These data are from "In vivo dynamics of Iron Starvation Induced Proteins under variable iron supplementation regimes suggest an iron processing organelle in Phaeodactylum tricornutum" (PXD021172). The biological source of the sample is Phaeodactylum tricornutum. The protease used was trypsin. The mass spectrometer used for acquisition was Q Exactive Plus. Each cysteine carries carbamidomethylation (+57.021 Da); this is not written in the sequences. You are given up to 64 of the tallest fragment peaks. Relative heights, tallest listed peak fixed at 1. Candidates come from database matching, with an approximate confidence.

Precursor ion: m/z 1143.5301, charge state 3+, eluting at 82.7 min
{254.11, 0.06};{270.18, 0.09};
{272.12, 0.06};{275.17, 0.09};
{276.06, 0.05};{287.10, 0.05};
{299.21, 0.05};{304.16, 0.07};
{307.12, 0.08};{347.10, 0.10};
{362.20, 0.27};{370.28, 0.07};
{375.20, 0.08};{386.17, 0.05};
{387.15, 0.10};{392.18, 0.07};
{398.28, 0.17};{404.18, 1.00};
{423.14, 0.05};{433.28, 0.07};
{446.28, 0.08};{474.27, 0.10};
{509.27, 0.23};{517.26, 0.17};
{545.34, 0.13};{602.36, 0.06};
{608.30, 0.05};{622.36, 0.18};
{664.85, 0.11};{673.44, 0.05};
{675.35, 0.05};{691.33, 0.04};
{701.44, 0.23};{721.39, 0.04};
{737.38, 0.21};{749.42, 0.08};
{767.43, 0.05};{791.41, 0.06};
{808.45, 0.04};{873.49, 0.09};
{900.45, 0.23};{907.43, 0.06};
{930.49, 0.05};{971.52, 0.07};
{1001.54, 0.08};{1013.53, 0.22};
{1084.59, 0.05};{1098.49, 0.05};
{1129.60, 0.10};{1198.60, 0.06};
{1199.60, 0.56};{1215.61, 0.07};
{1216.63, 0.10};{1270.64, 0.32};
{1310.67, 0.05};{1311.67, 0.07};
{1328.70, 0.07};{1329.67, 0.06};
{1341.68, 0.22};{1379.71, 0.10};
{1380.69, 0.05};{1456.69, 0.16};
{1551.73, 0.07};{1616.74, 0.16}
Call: no reliable match